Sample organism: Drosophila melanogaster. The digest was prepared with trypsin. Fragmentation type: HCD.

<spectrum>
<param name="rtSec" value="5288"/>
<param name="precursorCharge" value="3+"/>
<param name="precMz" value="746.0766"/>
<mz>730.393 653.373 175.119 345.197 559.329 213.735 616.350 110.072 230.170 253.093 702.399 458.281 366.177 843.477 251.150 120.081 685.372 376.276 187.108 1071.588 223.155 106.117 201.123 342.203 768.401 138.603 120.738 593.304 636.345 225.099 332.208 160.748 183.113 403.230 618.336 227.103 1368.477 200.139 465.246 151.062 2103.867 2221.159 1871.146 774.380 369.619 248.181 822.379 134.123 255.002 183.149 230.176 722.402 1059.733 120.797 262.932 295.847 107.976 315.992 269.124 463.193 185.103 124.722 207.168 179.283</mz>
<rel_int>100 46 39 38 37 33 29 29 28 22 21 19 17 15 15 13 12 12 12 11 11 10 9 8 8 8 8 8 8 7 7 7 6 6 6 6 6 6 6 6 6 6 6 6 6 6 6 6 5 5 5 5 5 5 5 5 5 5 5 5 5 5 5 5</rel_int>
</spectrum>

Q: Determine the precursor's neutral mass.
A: 2235.208 Da, from (m/z − 1.00728) × 3.

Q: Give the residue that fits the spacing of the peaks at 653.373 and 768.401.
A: That is a gap of 115.028, so it matches aspartate (D) (residue mass 115.027).

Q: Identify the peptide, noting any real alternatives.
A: [TMT6plex]-DLTGNLLDVANIDHLVER, 0.99

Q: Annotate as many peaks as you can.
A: 110.07 [immonium H]; 175.12 [y1]; 223.16 [internal-HL-CO]; 225.10 [internal-DH-CO]; 230.17 [whole tag]; 251.15 [internal-HL]; 253.09 [internal-DH]; 342.20 [internal-LLD]; 345.20 [b1]; 366.18 [internal-IDH]; 403.23 [y3]; 458.28 [b2]; 465.25 [internal-DHLV]; 559.33 [b3]; 616.35 [b4]; 636.35 [y5-NH3]; 653.37 [y5]; 702.40 [a5]; 730.39 [b5]; 768.40 [y6]; 843.48 [b6]; 1071.59 [b8]